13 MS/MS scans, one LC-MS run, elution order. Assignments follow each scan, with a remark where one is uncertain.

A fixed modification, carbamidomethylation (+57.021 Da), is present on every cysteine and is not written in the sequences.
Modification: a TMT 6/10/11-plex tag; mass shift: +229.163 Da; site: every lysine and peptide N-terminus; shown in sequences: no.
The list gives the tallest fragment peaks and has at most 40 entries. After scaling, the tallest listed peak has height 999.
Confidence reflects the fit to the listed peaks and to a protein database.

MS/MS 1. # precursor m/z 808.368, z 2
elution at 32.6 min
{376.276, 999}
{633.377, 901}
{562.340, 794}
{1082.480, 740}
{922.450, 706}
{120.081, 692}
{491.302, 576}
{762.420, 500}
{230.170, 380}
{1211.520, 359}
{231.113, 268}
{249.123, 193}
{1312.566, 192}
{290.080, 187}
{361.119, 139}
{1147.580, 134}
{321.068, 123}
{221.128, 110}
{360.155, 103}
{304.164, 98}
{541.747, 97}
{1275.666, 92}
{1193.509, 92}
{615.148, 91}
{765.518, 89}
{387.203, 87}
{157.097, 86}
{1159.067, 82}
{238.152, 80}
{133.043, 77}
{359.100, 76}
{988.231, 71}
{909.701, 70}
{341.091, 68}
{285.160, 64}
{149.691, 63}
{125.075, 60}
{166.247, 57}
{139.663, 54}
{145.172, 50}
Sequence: none found

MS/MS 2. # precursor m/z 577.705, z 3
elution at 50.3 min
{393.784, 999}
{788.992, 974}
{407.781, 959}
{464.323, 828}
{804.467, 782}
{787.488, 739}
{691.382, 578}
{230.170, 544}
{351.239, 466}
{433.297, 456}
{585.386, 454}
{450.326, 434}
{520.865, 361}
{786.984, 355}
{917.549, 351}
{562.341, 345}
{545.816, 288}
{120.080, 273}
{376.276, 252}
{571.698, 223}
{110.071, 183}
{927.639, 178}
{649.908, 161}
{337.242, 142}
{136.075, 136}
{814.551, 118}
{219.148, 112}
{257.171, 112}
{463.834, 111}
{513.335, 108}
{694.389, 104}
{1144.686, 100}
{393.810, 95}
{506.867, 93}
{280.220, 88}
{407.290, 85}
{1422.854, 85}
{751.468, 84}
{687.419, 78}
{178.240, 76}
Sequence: KNIILEEGK (prob. 99%)
PTMs: only the fixed ones; Theoretical neutral mass: 1730.0911 Da; Protein: ADF-H domain-containing protein (MANF, A0ABI7ZQ15); Organism: Felis catus
Peak annotations: 376.276 (y(1)) | 433.297 (y(2)) | 562.341 (y(3)) | 691.382 (y(4)) | 804.467 (y(5)) | 917.549 (y(6)) | 1144.686 (y(8)) | 351.239 (b(2)(2+)) | 814.551 (b(3)) | 407.781 (b(3)(2+)) | 927.639 (b(4)) | 464.323 (b(4)(2+)) | 520.865 (b(5)(2+)) | 585.386 (b(6)(2+)) | 649.908 (b(7)(2+)) | 571.698 (precursor-18(3+)) | 230.170 (cleaved tag)

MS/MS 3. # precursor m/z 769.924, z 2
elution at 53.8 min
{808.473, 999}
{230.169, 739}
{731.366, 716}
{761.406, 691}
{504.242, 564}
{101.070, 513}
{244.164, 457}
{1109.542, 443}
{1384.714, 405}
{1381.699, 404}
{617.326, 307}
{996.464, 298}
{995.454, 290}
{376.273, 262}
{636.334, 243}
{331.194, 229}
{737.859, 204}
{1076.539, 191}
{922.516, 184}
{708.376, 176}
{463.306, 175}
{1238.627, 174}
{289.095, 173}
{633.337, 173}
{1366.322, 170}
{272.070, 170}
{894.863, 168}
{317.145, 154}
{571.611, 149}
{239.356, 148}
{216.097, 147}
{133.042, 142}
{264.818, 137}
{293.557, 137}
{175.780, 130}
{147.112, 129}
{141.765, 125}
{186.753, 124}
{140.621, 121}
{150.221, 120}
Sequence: NCLNPTFSK (prob. 99%)
PTMs: only the fixed ones; Theoretical neutral mass: 1537.8328 Da; Protein: C2 domain-containing protein (CPNE3, A0ABI7XRD3); Organism: Felis catus
Peak annotations: 376.273 (y(1)) | 463.306 (y(2)) | 808.473 (y(5)) | 922.516 (y(6)) | 504.242 (b(2)) | 617.326 (b(3)) | 731.366 (b(4)) | 1076.539 (b(7)) | 761.406 (precursor-17(2+)) | 133.042 (immonium C(cam)) | 230.169 (cleaved tag)

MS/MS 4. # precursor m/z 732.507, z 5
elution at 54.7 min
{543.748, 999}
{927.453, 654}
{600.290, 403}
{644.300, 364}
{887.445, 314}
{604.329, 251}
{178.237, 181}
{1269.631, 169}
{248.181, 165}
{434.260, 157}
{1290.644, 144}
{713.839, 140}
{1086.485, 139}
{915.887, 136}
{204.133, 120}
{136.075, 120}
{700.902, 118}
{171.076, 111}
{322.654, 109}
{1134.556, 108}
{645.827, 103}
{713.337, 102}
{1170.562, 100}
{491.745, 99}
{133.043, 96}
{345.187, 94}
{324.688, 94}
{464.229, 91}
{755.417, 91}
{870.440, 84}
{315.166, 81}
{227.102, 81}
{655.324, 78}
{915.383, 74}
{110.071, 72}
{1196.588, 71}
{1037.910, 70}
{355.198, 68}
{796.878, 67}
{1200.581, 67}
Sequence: RFDYCDIPECEDECMHCSGENYEGK (prob. 60%)
Peak annotations: 324.688 (b(3)(2+)) | 1086.485 (b(6)) | 543.748 (b(6)(2+)) | 600.290 (b(7)(2+)) | 713.337 (b(9)(2+)) | 915.383 (b(12)(2+)) | 110.071 (immonium H) | 133.043 (immonium C(cam)) | 136.075 (immonium Y) | 713.839 (b(9)(2+)+i) | 915.887 (b(12)(2+)+i)

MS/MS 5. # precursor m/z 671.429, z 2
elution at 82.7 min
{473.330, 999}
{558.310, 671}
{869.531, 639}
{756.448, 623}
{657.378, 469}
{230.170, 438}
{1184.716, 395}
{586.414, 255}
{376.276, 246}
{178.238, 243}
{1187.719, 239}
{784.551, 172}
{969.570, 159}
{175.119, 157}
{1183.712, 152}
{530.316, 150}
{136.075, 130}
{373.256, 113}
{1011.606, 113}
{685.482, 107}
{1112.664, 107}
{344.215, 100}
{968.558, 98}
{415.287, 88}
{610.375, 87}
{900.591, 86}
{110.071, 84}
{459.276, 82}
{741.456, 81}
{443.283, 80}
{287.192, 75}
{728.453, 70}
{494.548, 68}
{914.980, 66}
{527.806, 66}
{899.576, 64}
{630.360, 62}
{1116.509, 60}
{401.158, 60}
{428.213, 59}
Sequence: GGVDVVLPK (prob. 99%)
PTMs: only the fixed ones; Theoretical neutral mass: 1340.8433 Da; Protein: AHNAK nucleoprotein (AHNAK, A0ABI8ARF9); Organism: Felis catus
Peak annotations: 376.276 (y(1)) | 473.330 (y(2)) | 586.414 (y(3)) | 685.482 (y(4)) | 784.551 (y(5)) | 899.576 (y(6)) | 287.192 (b(1)) | 344.215 (b(2)) | 443.283 (b(3)) | 558.310 (b(4)) | 657.378 (b(5)) | 756.448 (b(6)) | 869.531 (b(7)) | 415.287 (a(3)) | 728.453 (a(6)) | 230.170 (cleaved tag)
Probably mixed in: TGAAPIIDVVR (2+, m/z 670.91): 175.119 (y(1)) | 373.256 (y(3)) | 459.276 (b(3)) | 530.316 (b(4)) | 968.558 (b(8))

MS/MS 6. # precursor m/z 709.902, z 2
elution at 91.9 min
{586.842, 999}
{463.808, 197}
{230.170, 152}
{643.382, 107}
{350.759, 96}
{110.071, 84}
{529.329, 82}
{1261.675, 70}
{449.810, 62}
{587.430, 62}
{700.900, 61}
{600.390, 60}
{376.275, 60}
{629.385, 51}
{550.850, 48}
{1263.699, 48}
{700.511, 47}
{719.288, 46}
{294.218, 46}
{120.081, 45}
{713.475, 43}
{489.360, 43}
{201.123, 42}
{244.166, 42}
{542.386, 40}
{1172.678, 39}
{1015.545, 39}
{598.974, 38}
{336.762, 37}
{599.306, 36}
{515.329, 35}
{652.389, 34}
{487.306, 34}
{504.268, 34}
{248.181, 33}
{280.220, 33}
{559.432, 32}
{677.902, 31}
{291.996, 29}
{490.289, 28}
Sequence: KLPEMDID (prob. 80%)
Peak annotations: 719.288 (y(6)) | 587.430 (b(1)) | 700.511 (b(2)) | 463.808 (b(4)(2+)) | 529.329 (b(5)(2+)) | 1172.678 (b(6)) | 586.842 (b(6)(2+)) | 643.382 (b(7)(2+)) | 559.432 (a(1)) | 700.900 (precursor-18(2+)) | 230.170 (cleaved tag)

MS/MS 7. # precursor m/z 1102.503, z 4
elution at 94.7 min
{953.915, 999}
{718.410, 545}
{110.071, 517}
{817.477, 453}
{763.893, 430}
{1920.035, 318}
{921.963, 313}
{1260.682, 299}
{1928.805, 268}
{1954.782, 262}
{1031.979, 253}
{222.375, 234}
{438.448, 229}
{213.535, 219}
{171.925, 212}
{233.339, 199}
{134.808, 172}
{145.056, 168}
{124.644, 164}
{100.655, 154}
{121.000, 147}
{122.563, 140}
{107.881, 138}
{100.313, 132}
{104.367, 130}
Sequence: FQVNVINESHESSAAVDNNTDPPHYEETSFGDETQNR (prob. 60%)
Peak annotations: 953.915 (y(16)(2+)) | 718.410 (b(4)) | 817.477 (b(5)) | 1260.682 (b(9)) | 763.893 (b(11)(2+)) | 921.963 (b(15)(2+)) | 110.071 (immonium H)

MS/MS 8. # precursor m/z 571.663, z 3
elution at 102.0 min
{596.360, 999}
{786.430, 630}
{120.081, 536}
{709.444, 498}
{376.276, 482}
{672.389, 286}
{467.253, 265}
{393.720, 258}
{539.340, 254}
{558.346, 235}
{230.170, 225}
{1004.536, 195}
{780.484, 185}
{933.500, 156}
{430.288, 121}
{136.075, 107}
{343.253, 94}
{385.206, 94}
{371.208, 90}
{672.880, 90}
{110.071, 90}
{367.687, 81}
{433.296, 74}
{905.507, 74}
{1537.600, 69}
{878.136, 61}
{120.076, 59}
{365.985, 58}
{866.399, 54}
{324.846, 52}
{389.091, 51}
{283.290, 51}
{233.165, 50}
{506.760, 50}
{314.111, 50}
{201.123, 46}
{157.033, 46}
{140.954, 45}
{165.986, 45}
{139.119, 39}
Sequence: LSQNNFALGYK (prob. 99%)
PTMs: only the fixed ones; Theoretical neutral mass: 1711.9663 Da; Protein: Non-selective voltage-gated ion channel VDAC3 (VDAC3, A0ABI7ZET3); Organism: Felis catus
Peak annotations: 376.276 (y(1)) | 539.340 (y(2)) | 596.360 (y(3)) | 709.444 (y(4)) | 780.484 (y(5)) | 343.253 (b(1)) | 430.288 (b(2)) | 558.346 (b(3)) | 672.389 (b(4)) | 786.430 (b(5)) | 933.500 (b(6)) | 1004.536 (b(7)) | 905.507 (a(6)) | 120.081 (immonium F) | 136.075 (immonium Y) | 230.170 (cleaved tag)

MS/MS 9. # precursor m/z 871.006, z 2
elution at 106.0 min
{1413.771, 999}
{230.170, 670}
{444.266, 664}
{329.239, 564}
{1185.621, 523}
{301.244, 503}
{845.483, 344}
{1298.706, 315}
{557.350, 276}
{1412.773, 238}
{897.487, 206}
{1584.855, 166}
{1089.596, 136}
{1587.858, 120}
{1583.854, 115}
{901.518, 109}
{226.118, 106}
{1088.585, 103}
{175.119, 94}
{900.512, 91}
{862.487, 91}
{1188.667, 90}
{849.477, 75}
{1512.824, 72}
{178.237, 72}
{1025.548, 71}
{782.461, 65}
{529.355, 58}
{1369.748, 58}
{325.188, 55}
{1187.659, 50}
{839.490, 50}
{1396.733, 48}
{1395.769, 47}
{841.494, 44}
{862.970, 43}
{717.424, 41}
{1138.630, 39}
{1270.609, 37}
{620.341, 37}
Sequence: VPQVSTPTLVEVSR (prob. 90%)
PTMs: only the fixed ones; Theoretical neutral mass: 1739.9984 Da
Peak annotations: 175.119 (y(1)) | 900.512 (y(8)) | 1088.585 (y(10)) | 1187.659 (y(11)) | 1412.773 (y(13)) | 329.239 (b(1)) | 841.494 (b(6)) | 1298.706 (y(12)-17) | 301.244 (a(1)) | 862.487 (precursor-17(2+)) | 325.188 (int PQV) | 230.170 (cleaved tag) | 1089.596 (y(10)+i)
Probably mixed in: VDLPQDQLTAVTGR (2+, m/z 871.49): 444.266 (b(2)) | 557.350 (b(3)) | 717.424 (y(7)) | 782.461 (b(5)) | 845.483 (y(8)) | 897.487 (b(6)) | 1025.548 (b(7)) | 1138.630 (b(8)) | 1185.621 (y(11))

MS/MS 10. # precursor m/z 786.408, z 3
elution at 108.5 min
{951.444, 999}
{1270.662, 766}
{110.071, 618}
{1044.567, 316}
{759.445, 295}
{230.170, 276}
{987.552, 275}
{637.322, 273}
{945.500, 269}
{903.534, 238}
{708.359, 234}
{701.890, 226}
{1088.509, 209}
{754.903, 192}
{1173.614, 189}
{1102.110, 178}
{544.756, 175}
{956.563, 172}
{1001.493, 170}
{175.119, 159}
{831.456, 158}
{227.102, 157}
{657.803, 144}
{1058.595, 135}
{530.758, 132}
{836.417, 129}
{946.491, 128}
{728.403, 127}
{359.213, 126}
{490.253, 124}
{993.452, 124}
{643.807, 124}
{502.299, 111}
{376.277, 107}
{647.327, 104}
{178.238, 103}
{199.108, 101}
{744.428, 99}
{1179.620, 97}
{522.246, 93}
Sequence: LTVTDLDAPNSPAWHATYR (prob. 90%)
PTMs: only the fixed ones; Theoretical neutral mass: 2356.2014 Da; Protein: Cadherin domain-containing protein (CDH3, A0ABI7W1L3); Organism: Felis catus
Peak annotations: 175.119 (y(1)) | 647.327 (y(5)) | 1001.493 (y(8)) | 1088.509 (y(9)) | 759.445 (b(5)) | 987.552 (b(7)) | 1058.595 (b(8)) | 110.071 (immonium H) | 230.170 (cleaved tag)
Probably mixed in: EMFAQDHPEVNSLEEVVR (3+, m/z 786.72): 490.253 (b(2)) | 502.299 (y(4)) | 637.322 (b(3)) | 708.359 (b(4)) | 744.428 (y(6)) | 831.456 (y(7)) | 836.417 (b(5)) | 945.500 (y(8)) | 951.444 (b(6)) | 1044.567 (y(9)) | 1173.614 (y(10)) | 1270.662 (y(11))

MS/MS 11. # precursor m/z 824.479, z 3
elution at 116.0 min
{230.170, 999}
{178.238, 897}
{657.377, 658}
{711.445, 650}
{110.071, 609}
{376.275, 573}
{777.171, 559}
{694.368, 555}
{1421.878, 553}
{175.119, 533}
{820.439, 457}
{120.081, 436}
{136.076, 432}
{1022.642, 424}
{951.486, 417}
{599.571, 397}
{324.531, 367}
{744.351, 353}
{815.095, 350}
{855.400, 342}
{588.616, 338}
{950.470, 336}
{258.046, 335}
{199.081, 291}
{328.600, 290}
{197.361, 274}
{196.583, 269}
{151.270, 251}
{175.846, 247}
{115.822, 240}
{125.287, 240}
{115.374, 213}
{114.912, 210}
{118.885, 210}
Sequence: EANIYMVPQNIKPVLQR (prob. 90%)
PTMs: only the fixed ones; Theoretical neutral mass: 2470.4136 Da; Protein: C2 domain-containing protein (DYSF, A0ABI7XT33); Organism: Felis catus
Peak annotations: 175.119 (y(1)) | 1421.878 (y(10)) | 711.445 (y(10)(2+)) | 657.377 (b(4)) | 820.439 (b(5)) | 951.486 (b(6)) | 136.076 (immonium Y) | 230.170 (cleaved tag)

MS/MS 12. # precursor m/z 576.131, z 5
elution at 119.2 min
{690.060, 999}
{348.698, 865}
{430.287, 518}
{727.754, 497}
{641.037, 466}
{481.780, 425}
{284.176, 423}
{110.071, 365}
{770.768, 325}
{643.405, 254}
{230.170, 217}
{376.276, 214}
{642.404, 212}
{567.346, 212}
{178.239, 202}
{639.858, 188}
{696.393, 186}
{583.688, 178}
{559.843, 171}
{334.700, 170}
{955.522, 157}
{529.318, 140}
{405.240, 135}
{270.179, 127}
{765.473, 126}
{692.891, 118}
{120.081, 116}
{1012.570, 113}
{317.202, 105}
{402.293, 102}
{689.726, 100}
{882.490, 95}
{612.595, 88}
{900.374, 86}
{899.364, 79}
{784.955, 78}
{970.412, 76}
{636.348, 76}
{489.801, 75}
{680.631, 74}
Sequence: SLHELFGDKLCTVASLRDK (prob. 99%)
PTMs: only the fixed ones; Theoretical neutral mass: 2875.6198 Da; Protein: Albumin (ALB, A0ABI7XGQ1); Organism: Felis catus
Peak annotations: 376.276 (y(1)) | 559.843 (y(8)(2+)) | 639.858 (y(9)(2+)) | 583.688 (y(11)(3+)) | 641.037 (y(13)(3+)) | 690.060 (y(14)(3+)) | 727.754 (y(15)(3+)) | 770.768 (y(16)(3+)) | 317.202 (b(1)) | 430.287 (b(2)) | 567.346 (b(3)) | 284.176 (b(3)(2+)) | 696.393 (b(4)) | 348.698 (b(4)(2+)) | 405.240 (b(5)(2+)) | 402.293 (a(2)) | 110.071 (immonium H) | 120.081 (immonium F) | 230.170 (cleaved tag)

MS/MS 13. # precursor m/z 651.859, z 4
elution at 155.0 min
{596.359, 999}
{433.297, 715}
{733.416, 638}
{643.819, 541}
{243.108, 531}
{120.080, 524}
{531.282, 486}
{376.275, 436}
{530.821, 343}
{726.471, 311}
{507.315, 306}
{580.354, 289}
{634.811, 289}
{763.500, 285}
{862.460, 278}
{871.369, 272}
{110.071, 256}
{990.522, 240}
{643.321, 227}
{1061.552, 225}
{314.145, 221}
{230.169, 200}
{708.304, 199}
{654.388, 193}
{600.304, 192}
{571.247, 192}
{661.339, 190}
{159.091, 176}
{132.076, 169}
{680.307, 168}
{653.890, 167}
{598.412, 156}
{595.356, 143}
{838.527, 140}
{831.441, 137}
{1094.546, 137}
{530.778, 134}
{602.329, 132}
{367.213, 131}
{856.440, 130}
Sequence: LHLGIPEAVFVEDVDSFMK (prob. 99%)
PTMs: only the fixed ones; Theoretical neutral mass: 2603.4075 Da; Protein: Prefoldin subunit 3 (VBP1, A0ABI7VUC2); Organism: Felis catus
Peak annotations: 376.275 (y(1)) | 507.315 (y(2)) | 654.388 (y(3)) | 856.440 (y(5)) | 763.500 (b(5)) | 530.821 (b(8)(2+)) | 580.354 (b(9)(2+)) | 653.890 (b(10)(2+)) | 110.071 (immonium H) | 120.080 (immonium F) | 230.169 (cleaved tag)

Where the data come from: This sample is of Felis catus origin. Sample details: material: kidney medulla. Digest: trypsin. Instrument used: Orbitrap Fusion Lumos.